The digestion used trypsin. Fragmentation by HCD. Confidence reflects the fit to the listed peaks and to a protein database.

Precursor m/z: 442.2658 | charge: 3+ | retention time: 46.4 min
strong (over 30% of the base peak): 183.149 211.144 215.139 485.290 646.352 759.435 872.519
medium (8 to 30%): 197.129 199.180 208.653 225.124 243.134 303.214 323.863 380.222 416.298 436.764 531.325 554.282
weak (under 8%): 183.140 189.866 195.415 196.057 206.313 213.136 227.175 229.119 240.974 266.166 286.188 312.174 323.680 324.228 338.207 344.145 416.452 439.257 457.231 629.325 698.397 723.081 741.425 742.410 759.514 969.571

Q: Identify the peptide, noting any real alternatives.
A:
1. ELLPLIDDLKR (prob. 99%)

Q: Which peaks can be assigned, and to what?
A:
| m/z | ion |
|---|---|
| 183.149 | internal LP-CO |
| 199.180 | internal LL-CO |
| 208.653 | y3++ |
| 211.144 | internal LP |
| 215.139 | a2 |
| 225.124 | b2-H2O |
| 227.175 | internal LL |
| 229.119 | internal ID |
| 243.134 | b2 |
| 266.166 | y4++ |
| 286.188 | y2-NH3 |
| 303.214 | y2 |
| 323.680 | y5++ |
| 323.863 | y8+++ |
| 324.228 | internal LLP |
| 338.207 | b3-H2O |
| 344.145 | internal IDD |
| 380.222 | y6++ |
| 416.298 | y3 |
| 436.764 | y7++ |
| 439.257 | internal PLID |
| 457.231 | internal LIDD |
| 485.290 | y8++ |
| 531.325 | y4 |
| 554.282 | internal PLIDD |
| 629.325 | y5-NH3 |
| 646.352 | y5 |
| 741.425 | y6-H2O |
| 742.410 | y6-NH3 |
| 759.435 | y6 |
| 872.519 | y7 |
| 969.571 | y8 |